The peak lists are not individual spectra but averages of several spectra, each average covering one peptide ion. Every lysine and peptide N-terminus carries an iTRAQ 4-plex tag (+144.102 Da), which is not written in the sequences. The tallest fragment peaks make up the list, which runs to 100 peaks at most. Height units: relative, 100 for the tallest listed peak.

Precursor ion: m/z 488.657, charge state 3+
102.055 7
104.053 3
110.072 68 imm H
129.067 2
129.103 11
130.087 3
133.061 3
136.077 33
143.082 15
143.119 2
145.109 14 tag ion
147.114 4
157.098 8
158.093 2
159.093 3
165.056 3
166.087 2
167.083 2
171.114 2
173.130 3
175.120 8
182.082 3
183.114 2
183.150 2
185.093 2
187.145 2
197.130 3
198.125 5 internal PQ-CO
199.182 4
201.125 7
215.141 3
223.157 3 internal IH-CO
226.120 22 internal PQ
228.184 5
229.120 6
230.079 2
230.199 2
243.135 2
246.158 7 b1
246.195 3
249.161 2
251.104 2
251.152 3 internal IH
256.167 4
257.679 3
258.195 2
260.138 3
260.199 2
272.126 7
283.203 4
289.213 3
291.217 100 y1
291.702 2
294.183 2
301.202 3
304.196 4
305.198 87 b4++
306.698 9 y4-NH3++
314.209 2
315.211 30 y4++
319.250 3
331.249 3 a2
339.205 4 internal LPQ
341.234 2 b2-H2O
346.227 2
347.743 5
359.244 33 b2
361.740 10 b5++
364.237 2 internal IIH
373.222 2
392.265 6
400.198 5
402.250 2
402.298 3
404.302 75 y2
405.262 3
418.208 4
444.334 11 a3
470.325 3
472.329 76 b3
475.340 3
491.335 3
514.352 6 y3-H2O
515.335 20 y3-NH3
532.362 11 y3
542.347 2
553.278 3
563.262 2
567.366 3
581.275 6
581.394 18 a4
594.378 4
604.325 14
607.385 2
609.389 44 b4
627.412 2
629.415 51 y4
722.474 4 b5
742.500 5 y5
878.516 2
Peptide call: TIIHILPQLK
Confidence in the match: 99%
Formula: C64[13C]6H122N16[15N]2O15 | Calculated monoisotopic mass: 1462.9479 Da | Explained intensity: 71% | Bond coverage: 9 of 9

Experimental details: Sample: Plasmodium falciparum. Precursor fragmentation: HCD.